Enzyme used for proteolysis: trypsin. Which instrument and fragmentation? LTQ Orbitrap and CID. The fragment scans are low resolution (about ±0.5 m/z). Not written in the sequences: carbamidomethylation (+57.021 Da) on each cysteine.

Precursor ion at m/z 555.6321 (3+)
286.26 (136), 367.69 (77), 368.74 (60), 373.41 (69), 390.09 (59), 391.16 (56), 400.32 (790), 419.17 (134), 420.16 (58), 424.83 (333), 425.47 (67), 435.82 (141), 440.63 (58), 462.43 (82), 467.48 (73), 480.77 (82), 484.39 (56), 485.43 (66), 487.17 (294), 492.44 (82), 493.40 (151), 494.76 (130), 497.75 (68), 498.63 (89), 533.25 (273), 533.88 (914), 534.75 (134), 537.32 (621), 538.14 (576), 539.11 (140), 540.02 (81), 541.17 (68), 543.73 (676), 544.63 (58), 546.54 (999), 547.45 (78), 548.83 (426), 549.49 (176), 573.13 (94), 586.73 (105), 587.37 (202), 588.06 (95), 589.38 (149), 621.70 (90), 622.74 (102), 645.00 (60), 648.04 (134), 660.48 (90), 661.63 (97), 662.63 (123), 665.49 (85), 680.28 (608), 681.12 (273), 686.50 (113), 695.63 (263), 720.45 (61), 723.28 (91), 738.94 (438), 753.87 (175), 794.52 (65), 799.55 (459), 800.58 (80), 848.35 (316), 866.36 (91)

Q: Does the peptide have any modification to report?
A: No.

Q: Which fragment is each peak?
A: 589.38 is y5 | 799.55 is y7 | 400.32 is y7²⁺ | 435.82 is y8²⁺ | 493.40 is y9²⁺ | 738.94 is y14²⁺ | 680.28 is b7 | 866.36 is b9 | 424.83 is b9-H2O²⁺ | 686.50 is b14-H2O²⁺ or y13-H2O²⁺ | 695.63 is y13²⁺ or b14²⁺ | 681.12 is b7 isotope | 800.58 is y7 isotope

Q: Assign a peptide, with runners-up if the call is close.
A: GMSPPPLDAPLSIIEK (confidence 99%)

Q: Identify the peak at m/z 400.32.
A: The ion y7²⁺ accounts for m/z 400.32: the last 7 residues (PLSIIEK), charge 2+.